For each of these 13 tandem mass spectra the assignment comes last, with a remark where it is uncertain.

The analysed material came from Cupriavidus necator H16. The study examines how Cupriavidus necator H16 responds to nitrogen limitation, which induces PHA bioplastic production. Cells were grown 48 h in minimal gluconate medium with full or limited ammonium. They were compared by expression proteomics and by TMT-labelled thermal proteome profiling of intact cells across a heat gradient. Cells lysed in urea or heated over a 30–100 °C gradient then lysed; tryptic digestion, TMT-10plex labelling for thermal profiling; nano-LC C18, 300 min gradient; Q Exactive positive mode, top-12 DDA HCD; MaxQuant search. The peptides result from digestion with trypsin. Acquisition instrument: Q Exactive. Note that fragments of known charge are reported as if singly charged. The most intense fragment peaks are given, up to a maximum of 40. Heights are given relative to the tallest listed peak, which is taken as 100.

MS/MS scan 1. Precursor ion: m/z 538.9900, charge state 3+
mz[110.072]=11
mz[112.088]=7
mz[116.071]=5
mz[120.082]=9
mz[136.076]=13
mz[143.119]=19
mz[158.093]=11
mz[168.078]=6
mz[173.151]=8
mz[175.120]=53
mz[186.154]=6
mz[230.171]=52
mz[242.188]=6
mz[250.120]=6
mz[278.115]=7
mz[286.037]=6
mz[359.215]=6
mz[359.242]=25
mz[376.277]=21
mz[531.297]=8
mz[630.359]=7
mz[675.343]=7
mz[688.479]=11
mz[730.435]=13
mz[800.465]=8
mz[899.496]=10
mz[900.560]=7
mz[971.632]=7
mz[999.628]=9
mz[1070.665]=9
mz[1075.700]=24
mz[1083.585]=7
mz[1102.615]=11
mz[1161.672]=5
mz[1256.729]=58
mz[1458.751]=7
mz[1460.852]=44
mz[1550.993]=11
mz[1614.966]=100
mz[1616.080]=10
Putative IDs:
1. (+229.16)-EK(+229.16)PSVAADIAR: very high, 99%
Bonds covered: 7 of 10
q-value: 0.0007
Observed mass: 1613.948 Da
Peak identities:
- immonium R-NH3, 112.088
- y1-NH3, 158.093
- y1, 175.120
- cleaved tag, 230.171
- b1, 359.215
- y3, 359.242
- a2, 688.479
- y9, 899.496
- b4, 900.560
- a5, 971.632
- b5, 999.628
- b6, 1070.665
- b8, 1256.729
- parent, 1614.966

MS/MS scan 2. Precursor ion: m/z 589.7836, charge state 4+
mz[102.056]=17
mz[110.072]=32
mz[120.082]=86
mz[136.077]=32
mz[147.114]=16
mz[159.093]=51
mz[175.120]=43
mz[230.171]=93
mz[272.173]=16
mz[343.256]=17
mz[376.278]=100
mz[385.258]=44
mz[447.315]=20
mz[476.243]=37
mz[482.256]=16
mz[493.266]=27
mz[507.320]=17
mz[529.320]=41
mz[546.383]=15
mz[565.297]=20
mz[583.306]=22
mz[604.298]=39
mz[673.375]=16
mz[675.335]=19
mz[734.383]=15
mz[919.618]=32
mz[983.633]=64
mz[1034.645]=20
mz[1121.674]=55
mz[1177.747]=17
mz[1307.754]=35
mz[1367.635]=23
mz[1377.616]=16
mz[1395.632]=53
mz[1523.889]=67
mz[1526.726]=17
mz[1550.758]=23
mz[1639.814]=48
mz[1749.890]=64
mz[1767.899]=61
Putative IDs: unidentified
Observed mass: 2355.105 Da

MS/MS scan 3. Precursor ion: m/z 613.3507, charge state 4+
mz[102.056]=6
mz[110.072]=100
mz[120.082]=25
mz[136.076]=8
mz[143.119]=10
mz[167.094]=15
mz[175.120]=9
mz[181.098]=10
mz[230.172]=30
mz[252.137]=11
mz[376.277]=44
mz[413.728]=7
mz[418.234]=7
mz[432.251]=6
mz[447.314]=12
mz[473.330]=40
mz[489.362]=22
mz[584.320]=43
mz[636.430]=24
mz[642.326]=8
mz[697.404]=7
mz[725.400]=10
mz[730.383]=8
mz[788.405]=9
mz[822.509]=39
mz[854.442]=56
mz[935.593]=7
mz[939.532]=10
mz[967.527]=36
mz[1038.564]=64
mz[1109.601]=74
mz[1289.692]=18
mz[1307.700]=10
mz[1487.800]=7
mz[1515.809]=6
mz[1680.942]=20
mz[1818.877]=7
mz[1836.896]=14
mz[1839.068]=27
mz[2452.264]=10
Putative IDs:
1. (+229.16)-MGH(+57.02)IELAAPTAHIWFLK(+229.16): moderate, 75%
Observed mass: 2449.374 Da
Peak identities:
- immonium E, 102.056
- immonium H, 110.072
- immonium F, 120.082
- cleaved tag, 230.172
- y1, 376.277
- b2, 418.234
- y2, 489.362
- a3, 584.320
- y3, 636.430
- y16^3, 697.404
- b4, 725.400
- y4, 822.509
- b5, 854.442
- y5, 935.593
- a6, 939.532
- b6, 967.527
- b7, 1038.564
- b8, 1109.601
- b10-H2O, 1289.692
- b10, 1307.700
- a12, 1487.800
- b12, 1515.809
- y14, 1839.068

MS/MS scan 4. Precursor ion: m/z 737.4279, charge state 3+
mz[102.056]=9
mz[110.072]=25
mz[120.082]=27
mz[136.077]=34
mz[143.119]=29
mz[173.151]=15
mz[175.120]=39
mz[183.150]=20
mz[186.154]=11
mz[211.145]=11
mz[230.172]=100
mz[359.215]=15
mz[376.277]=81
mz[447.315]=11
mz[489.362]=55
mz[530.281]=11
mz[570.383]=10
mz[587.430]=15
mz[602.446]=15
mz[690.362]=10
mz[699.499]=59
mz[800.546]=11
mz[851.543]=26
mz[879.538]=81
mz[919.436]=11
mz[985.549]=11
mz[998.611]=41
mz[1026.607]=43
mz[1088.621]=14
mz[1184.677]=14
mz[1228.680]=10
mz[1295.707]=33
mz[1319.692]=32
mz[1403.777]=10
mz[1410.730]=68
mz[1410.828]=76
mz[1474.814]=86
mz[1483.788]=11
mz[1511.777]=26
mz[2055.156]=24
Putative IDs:
1. (+229.16)-K(+229.16)YEFPGDDTPIIK(+229.16): very high, 99%
Bonds covered: 9 of 12
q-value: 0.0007
Observed mass: 2209.262 Da
Peak identities:
- immonium E, 102.056
- immonium F, 120.082
- immonium Y, 136.077
- internal PI-CO, 183.150
- internal PI, 211.145
- cleaved tag, 230.172
- y1, 376.277
- y2, 489.362
- b1, 587.430
- y3, 602.446
- y4, 699.499
- y5, 800.546
- a3, 851.543
- b3, 879.538
- a4, 998.611
- b4, 1026.607
- y9, 1184.677
- b7, 1295.707
- b8, 1410.730
- a9, 1483.788
- b9, 1511.777

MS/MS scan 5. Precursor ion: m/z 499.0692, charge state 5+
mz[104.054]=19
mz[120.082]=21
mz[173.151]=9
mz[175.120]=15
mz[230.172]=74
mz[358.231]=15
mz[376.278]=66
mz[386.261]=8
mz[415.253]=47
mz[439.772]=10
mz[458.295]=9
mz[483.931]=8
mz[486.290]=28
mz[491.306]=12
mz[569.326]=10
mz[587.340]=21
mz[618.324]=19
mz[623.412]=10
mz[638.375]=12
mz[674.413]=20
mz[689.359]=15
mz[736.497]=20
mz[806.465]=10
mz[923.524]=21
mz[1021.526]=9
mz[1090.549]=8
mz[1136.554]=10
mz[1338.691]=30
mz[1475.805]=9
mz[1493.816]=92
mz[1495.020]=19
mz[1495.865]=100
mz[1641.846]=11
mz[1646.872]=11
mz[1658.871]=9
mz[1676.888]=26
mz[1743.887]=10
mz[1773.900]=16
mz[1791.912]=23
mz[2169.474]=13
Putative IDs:
1. (+229.16)-QGATLDSMSGLK(+229.16)PAFDK(+229.16) with a calcium ion in place of two protons (+37.947 Da) (unlocalised): high, 90%
Observed mass: 2490.310 Da
Peak identities:
- immonium M, 104.054
- immonium F, 120.082
- cleaved tag, 230.172
- b1, 358.231
- y1, 376.278
- b2, 415.253
- a3, 458.295
- b3, 486.290
- y2, 491.306
- b4-H2O, 569.326
- b4, 587.340
- y3, 638.375
- y5, 806.465
- y12-H2O, 1773.900
- y12, 1791.912

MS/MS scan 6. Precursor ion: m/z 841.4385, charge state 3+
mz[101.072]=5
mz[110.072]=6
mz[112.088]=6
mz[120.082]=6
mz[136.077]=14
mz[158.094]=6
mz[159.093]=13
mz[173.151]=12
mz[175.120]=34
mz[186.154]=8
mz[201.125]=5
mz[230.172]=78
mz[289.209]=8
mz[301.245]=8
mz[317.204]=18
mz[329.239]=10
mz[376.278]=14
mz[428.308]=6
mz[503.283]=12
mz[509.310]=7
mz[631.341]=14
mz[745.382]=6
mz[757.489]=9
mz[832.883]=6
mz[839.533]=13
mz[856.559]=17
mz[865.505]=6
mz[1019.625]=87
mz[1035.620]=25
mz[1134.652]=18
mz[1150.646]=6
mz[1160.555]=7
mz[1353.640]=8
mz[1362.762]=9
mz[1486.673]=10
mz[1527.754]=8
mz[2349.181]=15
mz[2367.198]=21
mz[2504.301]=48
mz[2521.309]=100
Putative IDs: no reliable match
Observed mass: 2521.294 Da

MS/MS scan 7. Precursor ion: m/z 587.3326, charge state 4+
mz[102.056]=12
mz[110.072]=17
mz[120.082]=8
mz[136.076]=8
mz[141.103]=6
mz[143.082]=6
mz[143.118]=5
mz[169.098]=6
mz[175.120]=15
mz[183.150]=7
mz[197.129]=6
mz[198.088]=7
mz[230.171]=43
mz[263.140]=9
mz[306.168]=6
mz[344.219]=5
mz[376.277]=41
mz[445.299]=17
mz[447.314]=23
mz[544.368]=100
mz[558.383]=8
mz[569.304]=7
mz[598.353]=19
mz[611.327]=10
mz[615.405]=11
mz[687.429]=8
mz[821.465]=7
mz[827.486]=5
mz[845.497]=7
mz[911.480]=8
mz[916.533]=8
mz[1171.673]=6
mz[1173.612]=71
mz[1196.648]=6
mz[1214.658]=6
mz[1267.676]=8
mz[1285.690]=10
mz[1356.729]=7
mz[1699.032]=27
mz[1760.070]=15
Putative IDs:
1. SK(+229.16)IESAANTTAAAGSAAAPAK(+229.16): high, 90%
Bonds covered: 9 of 20
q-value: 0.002
Observed mass: 2345.301 Da
Peak identities:
- immonium E, 102.056
- internal AP-CO, 141.103
- internal AA, 143.082
- internal AP, 169.098
- cleaved tag, 230.171
- b4^2, 344.219
- y1, 376.277
- b2, 445.299
- y2, 447.314
- y3, 544.368
- b3, 558.383
- y4, 615.405
- b4, 687.429
- b6-H2O, 827.486
- b6, 845.497
- b7, 916.533
- b10-H2O, 1214.658
- b11-H2O, 1285.690
- b12-H2O, 1356.729

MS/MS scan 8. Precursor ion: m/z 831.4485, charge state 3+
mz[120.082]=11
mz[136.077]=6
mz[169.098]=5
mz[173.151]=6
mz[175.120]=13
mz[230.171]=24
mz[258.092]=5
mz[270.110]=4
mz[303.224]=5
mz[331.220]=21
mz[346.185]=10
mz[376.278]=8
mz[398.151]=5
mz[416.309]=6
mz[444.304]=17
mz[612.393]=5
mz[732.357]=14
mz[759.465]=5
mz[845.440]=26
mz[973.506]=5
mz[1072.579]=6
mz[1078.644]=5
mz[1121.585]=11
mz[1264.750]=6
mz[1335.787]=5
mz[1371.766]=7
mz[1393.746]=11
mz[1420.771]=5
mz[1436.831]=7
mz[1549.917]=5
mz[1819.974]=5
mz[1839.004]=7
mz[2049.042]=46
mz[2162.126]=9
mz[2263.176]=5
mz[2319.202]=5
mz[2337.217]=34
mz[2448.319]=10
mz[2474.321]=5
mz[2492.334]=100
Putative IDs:
1. (+229.16)-TIPAFAPGDTVVVSVNVVEGNR, carrying a sodium ion in place of a proton (+21.982 Da) at an undetermined site: low, 40%
Observed mass: 2491.324 Da
Peak identities:
- immonium F, 120.082
- y1, 175.120
- cleaved tag, 230.171
- a1, 303.224
- b1, 331.220
- y3, 346.185
- a2, 416.309
- b2, 444.304
- b4, 612.393
- b5, 759.465
- y9, 973.506
- y10, 1072.579
- b9, 1121.585
- y13, 1371.766
- b12, 1420.771
- b16, 1819.974
- y20, 2049.042
- y21, 2162.126
- parent, 2492.334

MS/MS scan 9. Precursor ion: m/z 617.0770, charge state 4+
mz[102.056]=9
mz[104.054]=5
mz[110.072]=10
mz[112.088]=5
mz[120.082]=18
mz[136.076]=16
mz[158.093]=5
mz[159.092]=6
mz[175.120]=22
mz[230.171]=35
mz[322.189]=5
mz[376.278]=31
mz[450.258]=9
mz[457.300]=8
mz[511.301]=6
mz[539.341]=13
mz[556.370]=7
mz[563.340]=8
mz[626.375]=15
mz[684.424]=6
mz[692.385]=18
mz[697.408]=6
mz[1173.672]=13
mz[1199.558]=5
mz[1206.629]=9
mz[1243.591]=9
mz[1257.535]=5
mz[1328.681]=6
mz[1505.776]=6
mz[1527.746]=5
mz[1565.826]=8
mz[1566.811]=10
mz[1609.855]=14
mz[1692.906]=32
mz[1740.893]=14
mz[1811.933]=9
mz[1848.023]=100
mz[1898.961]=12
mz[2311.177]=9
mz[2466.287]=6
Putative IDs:
1. (+229.16)-YGIEIATGGNILPAMASYK(+229.16) with a calcium ion in place of two protons (+37.947 Da); the site is not settled: low, 40%
Observed mass: 2464.279 Da
Peak identities:
- immonium M, 104.054
- immonium Y, 136.076
- cleaved tag, 230.171
- y1, 376.278
- b2, 450.258
- y2, 539.341
- b3, 563.340
- y3, 626.375
- y4, 697.408
- b10, 1243.591
- b13, 1566.811

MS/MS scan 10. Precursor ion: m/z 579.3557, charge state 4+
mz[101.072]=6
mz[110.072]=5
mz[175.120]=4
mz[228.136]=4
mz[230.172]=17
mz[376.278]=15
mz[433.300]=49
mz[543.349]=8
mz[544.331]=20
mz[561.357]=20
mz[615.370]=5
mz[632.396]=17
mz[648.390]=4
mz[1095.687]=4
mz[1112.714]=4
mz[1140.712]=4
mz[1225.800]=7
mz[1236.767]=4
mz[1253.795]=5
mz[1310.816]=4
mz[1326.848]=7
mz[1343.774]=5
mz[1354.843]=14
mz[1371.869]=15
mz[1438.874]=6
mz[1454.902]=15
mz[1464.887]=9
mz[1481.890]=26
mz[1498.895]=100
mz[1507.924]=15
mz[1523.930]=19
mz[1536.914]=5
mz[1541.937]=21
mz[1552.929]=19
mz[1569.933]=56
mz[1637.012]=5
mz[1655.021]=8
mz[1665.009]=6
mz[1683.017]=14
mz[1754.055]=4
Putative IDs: no peptide assigned
Observed mass: 2313.394 Da

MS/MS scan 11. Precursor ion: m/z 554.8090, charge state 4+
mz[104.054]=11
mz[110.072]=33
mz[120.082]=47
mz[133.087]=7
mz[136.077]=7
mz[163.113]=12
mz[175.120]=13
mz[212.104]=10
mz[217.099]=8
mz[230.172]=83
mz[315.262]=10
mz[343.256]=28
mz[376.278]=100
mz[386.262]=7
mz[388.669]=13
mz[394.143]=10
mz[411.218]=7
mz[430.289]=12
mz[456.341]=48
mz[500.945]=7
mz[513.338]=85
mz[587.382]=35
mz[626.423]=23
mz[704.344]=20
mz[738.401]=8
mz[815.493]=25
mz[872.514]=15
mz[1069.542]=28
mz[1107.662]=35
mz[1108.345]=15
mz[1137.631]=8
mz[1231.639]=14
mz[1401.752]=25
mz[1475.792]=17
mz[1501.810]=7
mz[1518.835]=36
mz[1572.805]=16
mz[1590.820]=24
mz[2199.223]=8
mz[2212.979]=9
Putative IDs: no confident match
Observed mass: 2215.207 Da

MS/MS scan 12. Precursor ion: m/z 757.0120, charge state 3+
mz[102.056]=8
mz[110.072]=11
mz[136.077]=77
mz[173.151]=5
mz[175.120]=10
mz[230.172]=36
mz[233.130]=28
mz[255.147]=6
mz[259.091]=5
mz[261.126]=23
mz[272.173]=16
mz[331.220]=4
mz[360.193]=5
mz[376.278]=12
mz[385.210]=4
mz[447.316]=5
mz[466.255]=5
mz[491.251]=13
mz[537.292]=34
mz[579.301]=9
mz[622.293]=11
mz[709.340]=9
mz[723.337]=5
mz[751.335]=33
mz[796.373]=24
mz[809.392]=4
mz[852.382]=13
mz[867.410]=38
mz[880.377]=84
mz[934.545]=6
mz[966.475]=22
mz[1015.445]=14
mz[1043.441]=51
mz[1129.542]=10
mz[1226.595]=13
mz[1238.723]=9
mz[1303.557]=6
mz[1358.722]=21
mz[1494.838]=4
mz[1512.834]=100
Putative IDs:
1. (+229.16)-TC(+57.02)MEEYPYVASGDAGHPR: very high, 99%
Bonds covered: 15 of 17
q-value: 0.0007
Observed mass: 2268.014 Da
Peak identities:
- immonium E, 102.056
- immonium H, 110.072
- immonium Y, 136.077
- y1, 175.120
- cleaved tag, 230.172
- internal YP-CO, 233.130
- y2-NH3, 255.147
- internal EE, 259.091
- internal YP, 261.126
- y2, 272.173
- b1, 331.220
- internal PYV, 360.193
- y4, 466.255
- b2, 491.251
- y5, 537.292
- b3, 622.293
- y7, 709.340
- a4, 723.337
- b4, 751.335
- y8, 796.373
- a5, 852.382
- y9, 867.410
- b5, 880.377
- y10, 966.475
- a6, 1015.445
- b6, 1043.441
- y11, 1129.542
- y12, 1226.595
- b8, 1303.557

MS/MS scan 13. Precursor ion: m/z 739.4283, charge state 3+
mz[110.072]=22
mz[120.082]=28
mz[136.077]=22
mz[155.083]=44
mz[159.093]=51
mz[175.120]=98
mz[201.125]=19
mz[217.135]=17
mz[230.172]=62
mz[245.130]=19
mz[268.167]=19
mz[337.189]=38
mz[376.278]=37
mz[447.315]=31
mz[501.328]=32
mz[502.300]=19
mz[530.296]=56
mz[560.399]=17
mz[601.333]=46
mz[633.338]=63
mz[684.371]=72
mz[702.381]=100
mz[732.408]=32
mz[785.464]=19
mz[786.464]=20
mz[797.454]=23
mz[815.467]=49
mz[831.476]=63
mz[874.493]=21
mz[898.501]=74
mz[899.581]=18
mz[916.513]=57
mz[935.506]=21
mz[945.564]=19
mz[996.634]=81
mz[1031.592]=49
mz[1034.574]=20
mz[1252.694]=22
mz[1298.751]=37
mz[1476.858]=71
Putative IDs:
1. (+229.16)-YHATLTPGLSIVVPFVDR isolated at M+2: high, 90%
Bonds covered: 10 of 17
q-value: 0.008
Observed mass: 2215.263 Da (M+2 peak)
Peak identities:
- immonium H, 110.072
- immonium F, 120.082
- immonium Y, 136.077
- internal PG, 155.083
- y1, 175.120
- internal LS, 201.125
- internal PF-CO, 217.135
- cleaved tag, 230.172
- internal PF, 245.130
- internal PGL, 268.167
- a2, 502.300
- b2, 530.296
- b3, 601.333
- y5, 633.338
- b4-H2O, 684.371
- b4, 702.381
- y6, 732.408
- b5-H2O, 797.454
- b5, 815.467
- y7, 831.476
- b6-H2O, 898.501
- b6, 916.513
- y9, 1031.592
- b10-H2O, 1252.694
- y12, 1298.751